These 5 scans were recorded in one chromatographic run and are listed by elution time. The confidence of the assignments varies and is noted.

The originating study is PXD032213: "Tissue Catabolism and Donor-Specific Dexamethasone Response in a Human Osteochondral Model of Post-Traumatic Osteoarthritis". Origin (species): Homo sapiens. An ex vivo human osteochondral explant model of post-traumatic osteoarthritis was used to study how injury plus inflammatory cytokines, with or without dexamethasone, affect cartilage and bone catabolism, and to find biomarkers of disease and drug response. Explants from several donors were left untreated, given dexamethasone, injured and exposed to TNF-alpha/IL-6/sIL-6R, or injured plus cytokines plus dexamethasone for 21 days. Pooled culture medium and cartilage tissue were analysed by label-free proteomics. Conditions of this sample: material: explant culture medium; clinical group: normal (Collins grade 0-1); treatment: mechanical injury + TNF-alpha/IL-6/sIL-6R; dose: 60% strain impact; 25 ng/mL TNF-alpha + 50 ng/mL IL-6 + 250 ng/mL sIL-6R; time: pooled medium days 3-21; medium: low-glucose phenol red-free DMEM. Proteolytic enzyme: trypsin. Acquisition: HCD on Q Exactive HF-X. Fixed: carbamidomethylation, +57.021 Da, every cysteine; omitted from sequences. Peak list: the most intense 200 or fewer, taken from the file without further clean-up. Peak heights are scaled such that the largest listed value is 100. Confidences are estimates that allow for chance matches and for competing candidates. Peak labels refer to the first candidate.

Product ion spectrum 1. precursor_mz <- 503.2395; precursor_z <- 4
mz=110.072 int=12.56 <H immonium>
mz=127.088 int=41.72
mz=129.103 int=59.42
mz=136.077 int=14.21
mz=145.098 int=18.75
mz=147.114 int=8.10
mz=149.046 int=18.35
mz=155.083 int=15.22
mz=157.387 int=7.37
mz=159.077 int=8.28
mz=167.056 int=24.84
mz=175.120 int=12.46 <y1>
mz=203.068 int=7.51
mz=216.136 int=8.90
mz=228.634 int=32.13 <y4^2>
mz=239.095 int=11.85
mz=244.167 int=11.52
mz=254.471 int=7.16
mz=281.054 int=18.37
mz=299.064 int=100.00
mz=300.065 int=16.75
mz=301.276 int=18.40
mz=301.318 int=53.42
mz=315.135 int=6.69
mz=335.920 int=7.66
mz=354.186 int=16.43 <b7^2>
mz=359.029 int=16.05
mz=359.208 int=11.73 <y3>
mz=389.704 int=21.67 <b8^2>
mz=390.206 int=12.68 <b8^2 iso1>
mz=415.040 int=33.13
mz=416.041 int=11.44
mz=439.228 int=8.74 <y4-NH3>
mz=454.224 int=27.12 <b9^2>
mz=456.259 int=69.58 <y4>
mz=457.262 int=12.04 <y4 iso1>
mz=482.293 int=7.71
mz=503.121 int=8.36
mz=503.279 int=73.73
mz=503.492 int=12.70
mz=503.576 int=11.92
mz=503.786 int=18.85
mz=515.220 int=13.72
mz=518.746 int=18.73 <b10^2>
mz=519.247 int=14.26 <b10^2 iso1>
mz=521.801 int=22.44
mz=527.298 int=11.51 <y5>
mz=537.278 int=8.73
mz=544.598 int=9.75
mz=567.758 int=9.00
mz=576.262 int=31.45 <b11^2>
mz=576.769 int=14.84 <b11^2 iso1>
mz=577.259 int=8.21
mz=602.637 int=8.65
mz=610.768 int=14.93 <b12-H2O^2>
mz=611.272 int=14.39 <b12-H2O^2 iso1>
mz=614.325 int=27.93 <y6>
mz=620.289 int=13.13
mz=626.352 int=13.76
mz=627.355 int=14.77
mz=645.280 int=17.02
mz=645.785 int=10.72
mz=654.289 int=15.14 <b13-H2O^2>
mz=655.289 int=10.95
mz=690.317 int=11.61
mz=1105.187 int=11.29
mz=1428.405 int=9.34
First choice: RTPHSGAAEEDSSASAPPSR
Confidence in the match: 99%
Monoisotopic mass: 2008.9199 Da
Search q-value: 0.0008

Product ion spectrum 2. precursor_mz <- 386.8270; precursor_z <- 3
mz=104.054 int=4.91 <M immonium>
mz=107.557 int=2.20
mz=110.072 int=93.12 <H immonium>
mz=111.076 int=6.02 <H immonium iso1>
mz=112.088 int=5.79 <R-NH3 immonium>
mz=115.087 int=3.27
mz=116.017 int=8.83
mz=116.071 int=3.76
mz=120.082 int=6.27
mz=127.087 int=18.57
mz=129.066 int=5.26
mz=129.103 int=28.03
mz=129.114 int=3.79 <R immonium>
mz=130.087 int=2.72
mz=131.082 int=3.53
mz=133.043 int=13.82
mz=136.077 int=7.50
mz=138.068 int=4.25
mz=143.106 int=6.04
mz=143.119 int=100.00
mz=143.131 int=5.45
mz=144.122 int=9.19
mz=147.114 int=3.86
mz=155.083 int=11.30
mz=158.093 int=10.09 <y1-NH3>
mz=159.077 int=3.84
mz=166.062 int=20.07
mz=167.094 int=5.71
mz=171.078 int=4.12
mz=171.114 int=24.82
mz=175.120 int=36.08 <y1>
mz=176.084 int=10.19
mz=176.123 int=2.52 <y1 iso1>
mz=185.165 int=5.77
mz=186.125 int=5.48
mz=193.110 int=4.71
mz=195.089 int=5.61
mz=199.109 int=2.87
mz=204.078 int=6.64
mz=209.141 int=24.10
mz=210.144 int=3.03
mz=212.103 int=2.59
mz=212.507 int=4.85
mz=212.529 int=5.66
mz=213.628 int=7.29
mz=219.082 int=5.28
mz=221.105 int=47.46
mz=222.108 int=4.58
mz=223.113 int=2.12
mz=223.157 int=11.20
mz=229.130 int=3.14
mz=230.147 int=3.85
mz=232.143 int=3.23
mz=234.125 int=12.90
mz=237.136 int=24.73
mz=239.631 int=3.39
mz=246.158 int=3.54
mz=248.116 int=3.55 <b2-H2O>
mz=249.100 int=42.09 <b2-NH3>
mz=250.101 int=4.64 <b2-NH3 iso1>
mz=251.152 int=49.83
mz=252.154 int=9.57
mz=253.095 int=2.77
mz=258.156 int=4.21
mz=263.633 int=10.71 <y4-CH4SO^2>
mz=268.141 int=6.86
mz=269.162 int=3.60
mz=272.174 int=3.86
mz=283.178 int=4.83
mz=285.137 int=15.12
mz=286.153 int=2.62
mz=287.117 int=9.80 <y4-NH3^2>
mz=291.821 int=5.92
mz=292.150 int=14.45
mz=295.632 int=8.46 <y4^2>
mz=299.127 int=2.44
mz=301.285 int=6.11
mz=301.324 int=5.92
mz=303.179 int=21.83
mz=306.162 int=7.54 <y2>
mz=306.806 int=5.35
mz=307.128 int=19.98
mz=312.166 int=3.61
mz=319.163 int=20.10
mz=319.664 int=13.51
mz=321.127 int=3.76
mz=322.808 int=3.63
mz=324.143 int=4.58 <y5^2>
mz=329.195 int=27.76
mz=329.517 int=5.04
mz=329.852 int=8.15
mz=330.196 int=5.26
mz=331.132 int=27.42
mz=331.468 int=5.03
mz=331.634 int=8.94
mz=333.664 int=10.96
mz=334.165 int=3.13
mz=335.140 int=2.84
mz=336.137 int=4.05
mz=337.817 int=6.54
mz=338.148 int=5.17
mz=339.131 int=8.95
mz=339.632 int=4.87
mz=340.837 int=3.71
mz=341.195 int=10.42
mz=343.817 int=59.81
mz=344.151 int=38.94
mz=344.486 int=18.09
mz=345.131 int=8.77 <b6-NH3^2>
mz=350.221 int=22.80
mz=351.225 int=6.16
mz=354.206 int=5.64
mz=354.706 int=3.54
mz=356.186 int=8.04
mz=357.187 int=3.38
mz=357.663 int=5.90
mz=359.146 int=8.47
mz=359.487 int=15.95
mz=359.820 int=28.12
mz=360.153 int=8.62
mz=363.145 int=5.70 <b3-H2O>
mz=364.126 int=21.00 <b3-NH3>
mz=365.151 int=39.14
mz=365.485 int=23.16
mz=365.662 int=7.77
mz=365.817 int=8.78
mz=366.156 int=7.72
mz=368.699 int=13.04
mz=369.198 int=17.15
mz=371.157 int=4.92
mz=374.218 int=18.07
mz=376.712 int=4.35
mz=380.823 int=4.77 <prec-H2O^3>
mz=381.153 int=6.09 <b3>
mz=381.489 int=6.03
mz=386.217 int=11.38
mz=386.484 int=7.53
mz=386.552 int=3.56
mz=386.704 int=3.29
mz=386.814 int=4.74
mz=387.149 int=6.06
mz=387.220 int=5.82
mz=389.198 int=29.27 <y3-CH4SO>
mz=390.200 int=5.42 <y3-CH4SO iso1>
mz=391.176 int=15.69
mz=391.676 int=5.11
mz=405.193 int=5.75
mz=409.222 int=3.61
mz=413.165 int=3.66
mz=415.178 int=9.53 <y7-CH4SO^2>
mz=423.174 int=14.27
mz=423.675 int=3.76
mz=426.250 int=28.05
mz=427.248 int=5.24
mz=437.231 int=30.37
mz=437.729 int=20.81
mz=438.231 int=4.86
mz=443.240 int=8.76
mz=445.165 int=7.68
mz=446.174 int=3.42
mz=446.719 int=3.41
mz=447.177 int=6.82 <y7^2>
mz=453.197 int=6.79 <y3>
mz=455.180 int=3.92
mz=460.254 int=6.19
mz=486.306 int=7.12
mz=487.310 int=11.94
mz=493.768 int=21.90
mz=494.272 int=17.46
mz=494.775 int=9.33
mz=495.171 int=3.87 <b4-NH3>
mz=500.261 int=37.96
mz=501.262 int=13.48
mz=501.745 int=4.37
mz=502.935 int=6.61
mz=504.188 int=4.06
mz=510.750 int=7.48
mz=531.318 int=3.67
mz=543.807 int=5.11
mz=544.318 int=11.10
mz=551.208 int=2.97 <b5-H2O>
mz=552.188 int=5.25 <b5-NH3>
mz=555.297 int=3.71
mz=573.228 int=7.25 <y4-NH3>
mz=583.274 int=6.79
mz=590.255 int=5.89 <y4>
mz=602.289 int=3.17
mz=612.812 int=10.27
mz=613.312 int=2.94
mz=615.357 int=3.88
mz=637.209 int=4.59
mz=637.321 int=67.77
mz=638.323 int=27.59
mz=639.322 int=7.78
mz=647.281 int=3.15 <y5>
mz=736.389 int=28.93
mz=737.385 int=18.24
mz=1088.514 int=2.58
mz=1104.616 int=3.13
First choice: QHDMGHM(+15.99)MR
Confidence in the match: 90%
Close rivals: QHDMGHMM(+15.99)R 10%
Localization is not certain.
Monoisotopic mass: 1157.4529 Da
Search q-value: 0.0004
Probable co-eluting peptide: AVLHVHGGGGPR (3+), giving 171.114 [b2]; 272.174 [y2]; 329.195 [y3]; 386.217 [y4]; 443.240 [y5]; 500.261 [y6]; 637.321 [y7]; 736.389 [y8]

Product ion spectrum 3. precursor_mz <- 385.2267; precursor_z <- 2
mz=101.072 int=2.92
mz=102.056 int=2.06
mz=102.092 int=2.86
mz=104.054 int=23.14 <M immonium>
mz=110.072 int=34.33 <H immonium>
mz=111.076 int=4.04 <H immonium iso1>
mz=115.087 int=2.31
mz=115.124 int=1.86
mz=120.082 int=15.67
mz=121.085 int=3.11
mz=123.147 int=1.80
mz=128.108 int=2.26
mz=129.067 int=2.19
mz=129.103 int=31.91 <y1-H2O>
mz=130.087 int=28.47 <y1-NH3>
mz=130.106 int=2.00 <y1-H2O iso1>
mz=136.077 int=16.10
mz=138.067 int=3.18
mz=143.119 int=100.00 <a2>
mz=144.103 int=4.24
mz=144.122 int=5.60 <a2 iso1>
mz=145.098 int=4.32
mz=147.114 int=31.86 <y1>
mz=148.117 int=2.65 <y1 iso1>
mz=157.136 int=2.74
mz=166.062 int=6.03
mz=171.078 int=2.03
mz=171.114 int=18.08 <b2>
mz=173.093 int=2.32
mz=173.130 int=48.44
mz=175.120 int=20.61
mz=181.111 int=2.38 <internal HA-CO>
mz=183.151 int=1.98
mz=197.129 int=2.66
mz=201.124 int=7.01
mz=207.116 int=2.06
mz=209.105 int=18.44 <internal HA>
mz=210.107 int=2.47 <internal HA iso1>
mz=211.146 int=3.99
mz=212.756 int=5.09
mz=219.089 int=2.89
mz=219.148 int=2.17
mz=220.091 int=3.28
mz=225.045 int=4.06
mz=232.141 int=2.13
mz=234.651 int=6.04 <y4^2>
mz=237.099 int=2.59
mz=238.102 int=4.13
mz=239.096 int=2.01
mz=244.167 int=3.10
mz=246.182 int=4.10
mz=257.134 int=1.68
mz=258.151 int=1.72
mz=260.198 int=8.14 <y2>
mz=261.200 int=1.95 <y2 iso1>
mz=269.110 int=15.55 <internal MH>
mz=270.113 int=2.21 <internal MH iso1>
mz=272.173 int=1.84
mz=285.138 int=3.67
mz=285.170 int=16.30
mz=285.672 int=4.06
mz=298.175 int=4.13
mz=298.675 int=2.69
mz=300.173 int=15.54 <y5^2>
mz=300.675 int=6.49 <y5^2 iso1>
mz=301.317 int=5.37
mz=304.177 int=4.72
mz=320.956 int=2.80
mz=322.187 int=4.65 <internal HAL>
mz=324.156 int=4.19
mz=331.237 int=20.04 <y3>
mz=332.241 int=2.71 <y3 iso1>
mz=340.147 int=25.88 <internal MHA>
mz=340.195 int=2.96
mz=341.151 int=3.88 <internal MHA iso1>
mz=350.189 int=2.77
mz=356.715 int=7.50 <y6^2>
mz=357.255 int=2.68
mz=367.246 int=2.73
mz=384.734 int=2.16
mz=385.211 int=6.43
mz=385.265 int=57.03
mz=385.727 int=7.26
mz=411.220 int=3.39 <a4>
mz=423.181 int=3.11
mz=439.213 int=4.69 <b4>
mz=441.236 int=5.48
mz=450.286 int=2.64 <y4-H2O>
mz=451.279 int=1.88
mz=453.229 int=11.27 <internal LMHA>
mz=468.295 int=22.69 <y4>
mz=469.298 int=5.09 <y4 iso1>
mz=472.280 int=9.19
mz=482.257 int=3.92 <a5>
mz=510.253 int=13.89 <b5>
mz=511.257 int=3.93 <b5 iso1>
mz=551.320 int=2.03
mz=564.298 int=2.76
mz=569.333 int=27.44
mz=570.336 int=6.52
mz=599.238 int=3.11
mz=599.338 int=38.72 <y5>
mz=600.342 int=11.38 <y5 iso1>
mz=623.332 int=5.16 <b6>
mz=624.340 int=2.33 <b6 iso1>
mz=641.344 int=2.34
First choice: GLMHALK
Confidence in the match: 99%
Monoisotopic mass: 768.4316 Da
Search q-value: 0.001

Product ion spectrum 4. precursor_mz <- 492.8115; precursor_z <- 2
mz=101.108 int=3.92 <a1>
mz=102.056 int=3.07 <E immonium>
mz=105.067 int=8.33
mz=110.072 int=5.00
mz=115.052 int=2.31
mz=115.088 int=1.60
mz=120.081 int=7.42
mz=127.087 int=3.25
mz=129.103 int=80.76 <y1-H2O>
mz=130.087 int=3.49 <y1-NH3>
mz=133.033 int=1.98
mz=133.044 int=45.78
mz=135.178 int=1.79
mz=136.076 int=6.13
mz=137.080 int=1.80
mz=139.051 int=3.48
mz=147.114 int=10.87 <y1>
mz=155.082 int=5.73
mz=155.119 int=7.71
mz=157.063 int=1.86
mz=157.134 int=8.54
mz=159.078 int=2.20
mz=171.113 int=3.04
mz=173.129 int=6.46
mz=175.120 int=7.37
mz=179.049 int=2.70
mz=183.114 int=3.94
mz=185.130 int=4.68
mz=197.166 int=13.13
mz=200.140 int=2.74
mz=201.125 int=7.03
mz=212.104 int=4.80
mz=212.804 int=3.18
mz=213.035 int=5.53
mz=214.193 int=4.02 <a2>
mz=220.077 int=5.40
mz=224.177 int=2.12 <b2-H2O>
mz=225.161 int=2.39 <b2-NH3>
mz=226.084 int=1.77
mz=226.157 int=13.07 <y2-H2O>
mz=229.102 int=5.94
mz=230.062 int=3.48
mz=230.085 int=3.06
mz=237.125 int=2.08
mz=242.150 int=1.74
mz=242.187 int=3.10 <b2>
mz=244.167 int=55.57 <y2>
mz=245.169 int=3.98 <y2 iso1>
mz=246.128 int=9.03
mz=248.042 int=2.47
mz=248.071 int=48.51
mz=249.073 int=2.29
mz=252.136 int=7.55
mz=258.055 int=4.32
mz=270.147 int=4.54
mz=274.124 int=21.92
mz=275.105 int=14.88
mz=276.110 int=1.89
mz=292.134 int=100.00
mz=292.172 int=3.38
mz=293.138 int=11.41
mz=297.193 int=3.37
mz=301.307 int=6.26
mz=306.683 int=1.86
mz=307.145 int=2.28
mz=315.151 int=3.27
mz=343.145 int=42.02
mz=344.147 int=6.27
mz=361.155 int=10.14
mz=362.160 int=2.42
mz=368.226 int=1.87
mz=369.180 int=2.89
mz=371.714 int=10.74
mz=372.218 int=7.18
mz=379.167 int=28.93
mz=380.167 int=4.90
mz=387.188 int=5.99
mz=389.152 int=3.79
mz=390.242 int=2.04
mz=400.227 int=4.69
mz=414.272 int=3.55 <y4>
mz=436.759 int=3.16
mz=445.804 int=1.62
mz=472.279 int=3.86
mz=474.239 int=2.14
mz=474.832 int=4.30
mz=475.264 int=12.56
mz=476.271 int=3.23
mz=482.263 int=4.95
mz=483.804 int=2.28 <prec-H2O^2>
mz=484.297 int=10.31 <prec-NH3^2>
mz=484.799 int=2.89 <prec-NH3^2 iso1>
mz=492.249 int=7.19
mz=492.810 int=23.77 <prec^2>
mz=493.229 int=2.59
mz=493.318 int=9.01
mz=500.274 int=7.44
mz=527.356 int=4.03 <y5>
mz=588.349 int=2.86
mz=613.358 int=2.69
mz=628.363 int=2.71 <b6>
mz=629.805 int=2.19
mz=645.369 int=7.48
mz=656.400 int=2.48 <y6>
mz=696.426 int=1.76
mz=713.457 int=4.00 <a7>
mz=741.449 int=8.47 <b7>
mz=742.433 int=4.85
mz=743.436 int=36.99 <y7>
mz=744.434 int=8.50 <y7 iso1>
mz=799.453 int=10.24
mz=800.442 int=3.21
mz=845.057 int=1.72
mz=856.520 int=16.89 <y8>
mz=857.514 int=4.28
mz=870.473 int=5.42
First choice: KISELGLPK
Confidence in the match: 99%
Monoisotopic mass: 983.6015 Da
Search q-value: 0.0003
Probable co-eluting peptide: IAGPGLGSGVR (2+), giving 175.120 [y1]; 185.130 [b2]; 242.150 [b3]; 475.264 [y5]; 588.349 [y6]; 645.369 [y7]

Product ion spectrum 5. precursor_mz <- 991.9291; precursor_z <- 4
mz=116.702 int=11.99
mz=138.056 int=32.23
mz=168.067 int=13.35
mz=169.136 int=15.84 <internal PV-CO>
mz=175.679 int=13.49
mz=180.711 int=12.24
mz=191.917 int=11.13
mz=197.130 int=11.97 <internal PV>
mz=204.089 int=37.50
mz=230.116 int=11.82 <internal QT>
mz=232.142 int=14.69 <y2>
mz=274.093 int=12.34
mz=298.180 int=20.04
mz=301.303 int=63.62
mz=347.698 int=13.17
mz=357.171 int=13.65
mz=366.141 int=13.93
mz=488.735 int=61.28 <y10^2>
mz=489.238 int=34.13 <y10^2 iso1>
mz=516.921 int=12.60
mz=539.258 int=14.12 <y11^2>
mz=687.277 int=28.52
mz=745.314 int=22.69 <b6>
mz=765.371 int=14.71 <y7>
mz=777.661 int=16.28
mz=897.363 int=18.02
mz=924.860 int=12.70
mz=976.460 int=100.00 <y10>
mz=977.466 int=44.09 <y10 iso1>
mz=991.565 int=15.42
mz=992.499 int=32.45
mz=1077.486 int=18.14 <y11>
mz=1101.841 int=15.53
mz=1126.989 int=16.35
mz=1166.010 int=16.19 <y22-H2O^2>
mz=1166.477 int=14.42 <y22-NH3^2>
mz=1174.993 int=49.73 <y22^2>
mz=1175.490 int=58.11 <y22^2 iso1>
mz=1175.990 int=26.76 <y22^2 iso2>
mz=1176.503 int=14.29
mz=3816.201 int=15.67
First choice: IECQDVLDCADPVTPPGECCPVCSQTPGGGNTNFGR
Confidence in the match: 60%